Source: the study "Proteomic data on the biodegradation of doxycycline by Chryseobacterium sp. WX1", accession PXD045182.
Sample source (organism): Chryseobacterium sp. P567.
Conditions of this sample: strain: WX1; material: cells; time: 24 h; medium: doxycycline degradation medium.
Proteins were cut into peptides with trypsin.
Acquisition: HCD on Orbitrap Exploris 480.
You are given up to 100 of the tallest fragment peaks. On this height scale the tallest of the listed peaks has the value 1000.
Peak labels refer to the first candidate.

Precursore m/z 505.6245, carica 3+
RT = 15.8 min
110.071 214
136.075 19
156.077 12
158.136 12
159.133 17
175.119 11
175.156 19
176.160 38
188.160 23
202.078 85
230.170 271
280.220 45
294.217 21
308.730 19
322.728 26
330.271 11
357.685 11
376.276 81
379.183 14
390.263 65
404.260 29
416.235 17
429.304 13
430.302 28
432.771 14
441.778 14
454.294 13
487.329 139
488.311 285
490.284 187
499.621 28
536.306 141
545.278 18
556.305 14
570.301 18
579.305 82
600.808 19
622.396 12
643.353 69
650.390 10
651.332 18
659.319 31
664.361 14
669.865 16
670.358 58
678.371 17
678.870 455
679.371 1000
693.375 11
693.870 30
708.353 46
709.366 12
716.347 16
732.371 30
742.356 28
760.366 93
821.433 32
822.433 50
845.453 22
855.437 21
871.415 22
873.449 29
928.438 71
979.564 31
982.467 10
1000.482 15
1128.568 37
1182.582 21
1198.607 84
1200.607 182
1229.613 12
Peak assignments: 376.276 = y1, 536.306 = y2, 651.332 = y3, 708.353 = y4, 871.415 = y5, 928.438 = y6, 294.217 = b1++, 322.728 = b2++, 404.260 = b3++, 432.771 = b4++, 979.564 = b5, 490.284 = b5++, 570.301 = b6++, 499.621 = precursor-H2O+++, 136.075 = imm(Y), 230.170 = whole tag
Peptide call: [TMT6plex]-K[TMT6plex]GYGDC[Carbamidomethyl]K[TMT6plex] (prob. 0.99)
PTMs: a TMT 6/10/11-plex tag on the N-terminus, a TMT 6/10/11-plex tag on K1, carbamidomethylation on C6 and a TMT 6/10/11-plex tag on K7 | Chemical formula: C58[13C]12H114N13[15N]3O18S | Theoretical neutral mass: 1513.8531 Da | Intensity explained: 22% | Order not fixed by the main ion series: none